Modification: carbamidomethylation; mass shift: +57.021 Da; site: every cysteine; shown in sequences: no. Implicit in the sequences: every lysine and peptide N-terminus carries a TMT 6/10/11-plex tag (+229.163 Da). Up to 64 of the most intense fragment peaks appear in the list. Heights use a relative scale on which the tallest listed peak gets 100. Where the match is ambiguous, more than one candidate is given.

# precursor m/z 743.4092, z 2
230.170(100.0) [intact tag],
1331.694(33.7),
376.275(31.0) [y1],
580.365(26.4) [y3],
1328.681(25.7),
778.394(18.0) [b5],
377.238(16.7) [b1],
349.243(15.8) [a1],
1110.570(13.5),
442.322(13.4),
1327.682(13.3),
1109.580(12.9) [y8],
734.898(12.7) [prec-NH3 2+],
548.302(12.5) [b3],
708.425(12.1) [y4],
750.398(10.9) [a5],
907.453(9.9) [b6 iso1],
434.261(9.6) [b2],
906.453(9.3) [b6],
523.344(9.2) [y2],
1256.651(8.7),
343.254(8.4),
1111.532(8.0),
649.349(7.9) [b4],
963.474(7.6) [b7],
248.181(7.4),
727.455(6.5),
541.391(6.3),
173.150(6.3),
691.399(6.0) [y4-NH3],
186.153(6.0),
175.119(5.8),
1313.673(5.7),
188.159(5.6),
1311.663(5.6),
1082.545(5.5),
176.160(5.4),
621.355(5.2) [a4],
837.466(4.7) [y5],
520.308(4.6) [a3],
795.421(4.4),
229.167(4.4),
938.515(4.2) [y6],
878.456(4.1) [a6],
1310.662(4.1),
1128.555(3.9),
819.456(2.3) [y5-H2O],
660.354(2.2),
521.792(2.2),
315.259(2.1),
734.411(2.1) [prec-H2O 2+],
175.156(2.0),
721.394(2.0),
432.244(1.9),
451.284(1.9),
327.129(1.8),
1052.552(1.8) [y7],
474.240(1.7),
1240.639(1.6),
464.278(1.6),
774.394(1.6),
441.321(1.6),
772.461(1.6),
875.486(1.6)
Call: FGNTEQGFK (confidence 99%)
Modifications: only the fixed ones
Formula: C62[13C]8H106N14[15N]2O19
Error: +0.6 ppm
Explained intensity: 60%
Bonds covered: 8 of 8
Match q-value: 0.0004
Observed mass: 1484.804 Da

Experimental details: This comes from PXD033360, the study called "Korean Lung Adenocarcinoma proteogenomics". This sample is of Homo sapiens origin. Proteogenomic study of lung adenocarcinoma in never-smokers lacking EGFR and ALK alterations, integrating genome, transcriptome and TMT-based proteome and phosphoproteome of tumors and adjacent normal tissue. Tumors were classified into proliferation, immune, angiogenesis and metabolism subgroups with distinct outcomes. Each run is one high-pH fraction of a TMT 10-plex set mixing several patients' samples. Conditions of this sample: material: lung tissue; clinical group: never-smoker lung adenocarcinoma without EGFR or ALK alteration; extract: tryptic peptides, high-pH reversed-phase fraction, global proteome; fraction: 8. Cleavage enzyme: trypsin. Setup: Q Exactive, HCD.